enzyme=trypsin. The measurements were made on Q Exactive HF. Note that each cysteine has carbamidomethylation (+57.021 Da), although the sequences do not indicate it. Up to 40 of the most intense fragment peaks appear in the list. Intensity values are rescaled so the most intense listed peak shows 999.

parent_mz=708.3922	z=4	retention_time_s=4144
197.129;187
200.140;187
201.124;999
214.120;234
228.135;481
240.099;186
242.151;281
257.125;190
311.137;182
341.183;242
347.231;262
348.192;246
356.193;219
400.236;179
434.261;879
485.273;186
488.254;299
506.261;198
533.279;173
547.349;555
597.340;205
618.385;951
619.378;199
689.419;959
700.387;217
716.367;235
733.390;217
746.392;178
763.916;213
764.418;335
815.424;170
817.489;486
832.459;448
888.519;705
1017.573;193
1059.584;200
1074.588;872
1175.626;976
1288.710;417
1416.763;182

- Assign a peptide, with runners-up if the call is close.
  SLFSALNVNIGGLQQLTGEAQAALSSIK
Conf.: 0.99
Other contenders: none close

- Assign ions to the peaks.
  y3 (347.231), y4 (434.261), y5 (547.349), y6 (618.385), y7 (689.419), y8 (817.489), y9 (888.519), y10 (1017.573), y11 (1074.588), y12 (1175.626), y13 (1288.710), y14 (1416.763), b2 (201.124), b3 (348.192), b5 (506.261), b7 (733.390), b8 (832.459), b10 (1059.584), y8-18^2 (400.236), y14-17^2 (700.387), y15-18^2 (763.916), y15-17^2 (764.418), b5-18 (488.254), b7-17 (716.367), b8-17 (815.424), int LN-28 (200.140), int NV (214.120), int LN (228.135), int LQ (242.151), int QQ (257.125), int GGLQ (356.193)